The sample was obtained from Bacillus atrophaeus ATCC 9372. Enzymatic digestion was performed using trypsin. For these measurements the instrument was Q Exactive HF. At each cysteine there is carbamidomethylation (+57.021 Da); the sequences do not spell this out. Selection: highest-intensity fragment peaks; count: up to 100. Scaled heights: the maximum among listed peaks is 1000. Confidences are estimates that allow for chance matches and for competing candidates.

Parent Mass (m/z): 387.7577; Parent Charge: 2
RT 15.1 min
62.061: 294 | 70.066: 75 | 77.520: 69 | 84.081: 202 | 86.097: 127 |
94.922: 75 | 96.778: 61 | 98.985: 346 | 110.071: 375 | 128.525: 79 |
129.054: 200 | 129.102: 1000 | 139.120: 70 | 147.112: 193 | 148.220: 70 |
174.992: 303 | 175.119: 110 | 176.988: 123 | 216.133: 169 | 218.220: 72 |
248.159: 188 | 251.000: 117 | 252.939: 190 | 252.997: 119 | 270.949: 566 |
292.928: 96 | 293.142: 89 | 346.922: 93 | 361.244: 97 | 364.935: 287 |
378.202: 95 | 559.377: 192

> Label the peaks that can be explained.
y1 (147.112); y2 (248.159); y3 (361.244); y5 (559.377); b2 (216.133); y1-18 (129.102); Imm-K-17 (84.081); Imm-L/I (86.097)

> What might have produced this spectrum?
SKVVLTK
Confidence: strong

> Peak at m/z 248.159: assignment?
m/z 248.159 is identified as y2, representing the last 2 residues (TK), charge 1+.

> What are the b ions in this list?
b2.

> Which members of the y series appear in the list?
y1, y2, y3 and y5.

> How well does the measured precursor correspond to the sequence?
-0.3 ppm, based on a calculated m/z of 387.7578.